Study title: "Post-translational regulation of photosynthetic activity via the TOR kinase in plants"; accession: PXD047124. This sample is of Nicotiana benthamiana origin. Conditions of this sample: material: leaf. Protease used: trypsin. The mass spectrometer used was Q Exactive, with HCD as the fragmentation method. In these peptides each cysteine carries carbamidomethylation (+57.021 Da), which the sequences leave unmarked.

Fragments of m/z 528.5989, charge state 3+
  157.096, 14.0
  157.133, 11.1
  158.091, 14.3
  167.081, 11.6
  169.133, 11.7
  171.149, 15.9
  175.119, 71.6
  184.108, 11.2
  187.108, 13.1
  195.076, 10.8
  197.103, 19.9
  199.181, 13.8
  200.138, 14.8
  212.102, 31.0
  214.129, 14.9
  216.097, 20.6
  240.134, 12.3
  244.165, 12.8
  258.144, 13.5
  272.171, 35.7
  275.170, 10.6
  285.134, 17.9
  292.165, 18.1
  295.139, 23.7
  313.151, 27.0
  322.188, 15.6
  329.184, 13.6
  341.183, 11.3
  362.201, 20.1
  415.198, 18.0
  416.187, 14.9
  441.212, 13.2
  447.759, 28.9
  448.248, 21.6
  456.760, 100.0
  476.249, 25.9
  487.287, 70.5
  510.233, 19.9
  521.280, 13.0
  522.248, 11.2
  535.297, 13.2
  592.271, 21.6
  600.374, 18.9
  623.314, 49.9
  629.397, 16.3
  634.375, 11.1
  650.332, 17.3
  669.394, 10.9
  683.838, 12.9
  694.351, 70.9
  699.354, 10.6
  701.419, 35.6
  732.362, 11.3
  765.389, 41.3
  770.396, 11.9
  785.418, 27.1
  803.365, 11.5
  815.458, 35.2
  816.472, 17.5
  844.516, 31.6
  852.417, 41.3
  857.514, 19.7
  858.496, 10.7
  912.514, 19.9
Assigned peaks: 275.170 is y3 +GAK, 362.201 is y4 +S, 623.314 is y6 +FN, 694.351 is y7 +A, 765.389 is y8 +A, 852.417 is y9 +S, 292.165 is b2 +YK, 476.249 is b4 +PS, 732.362 is b6 +QQ, 200.138 is y2-H2O, 258.144 is y3-NH3, 216.097 is int(SGA), 295.139 is int(PSQ-H2O), 313.151 is int(PSQ)
Putative peptide: YKPSQQSAAFNSGAK, probability 99%
Modifications: none; Theoretical neutral mass: 1582.7740 Da; Mass error: +0.6 ppm; Matched intensity: 27%; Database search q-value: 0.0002; Measured neutral mass: 1582.775 Da; Order taken from the database: Y1-K2, P3-S4, F10-N11, G13-K15